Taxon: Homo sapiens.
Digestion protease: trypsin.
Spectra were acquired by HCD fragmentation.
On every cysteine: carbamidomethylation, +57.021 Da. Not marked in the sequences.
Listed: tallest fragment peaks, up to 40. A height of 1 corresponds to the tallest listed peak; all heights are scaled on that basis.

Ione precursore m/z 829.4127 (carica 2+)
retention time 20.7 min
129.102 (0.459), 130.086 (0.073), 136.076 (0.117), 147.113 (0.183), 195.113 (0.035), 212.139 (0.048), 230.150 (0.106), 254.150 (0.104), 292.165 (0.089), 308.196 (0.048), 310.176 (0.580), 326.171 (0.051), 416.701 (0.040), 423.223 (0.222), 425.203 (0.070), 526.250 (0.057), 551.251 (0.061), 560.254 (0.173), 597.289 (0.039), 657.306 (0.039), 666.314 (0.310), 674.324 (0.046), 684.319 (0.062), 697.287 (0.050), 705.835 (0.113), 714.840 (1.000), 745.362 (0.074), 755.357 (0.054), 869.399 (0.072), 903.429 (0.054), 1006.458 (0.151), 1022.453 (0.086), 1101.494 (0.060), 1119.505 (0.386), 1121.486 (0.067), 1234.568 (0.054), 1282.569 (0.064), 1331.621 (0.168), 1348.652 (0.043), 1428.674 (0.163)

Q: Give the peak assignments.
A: y1 (147.11), y2 (310.18), y3 (425.20), y4 (526.25), y5 (597.29), y6 (684.32), y7 (755.36), y8 (869.40), y9 (1006.46), y10 (1121.49), y11 (1234.57), y12 (1331.62), y12^2 (666.31), y13 (1428.67), y13^2 (714.84), b2 (230.15), b13 (1348.65), y1-H2O (129.10), y1-NH3 (130.09), y2-H2O (292.17), y12-H2O^2 (657.31), y13-H2O^2 (705.84), b2-H2O (212.14), int PP (195.11), int PPL (308.20), int PLD (326.17), int PPLD (423.22), int PPLDHN (674.32), immonium Y (136.08)

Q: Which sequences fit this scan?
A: TKPPLDHNASATDYK
Certainty: 0.99

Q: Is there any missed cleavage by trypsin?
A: No.

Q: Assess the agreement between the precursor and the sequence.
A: That is an error of +0.1 ppm, since the calculated m/z is 829.4127.

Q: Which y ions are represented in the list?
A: y1, y2, y3, y4, y5, y6, y7, y8, y9, y10, y11, y12 and y13.

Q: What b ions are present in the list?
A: b2 and b13.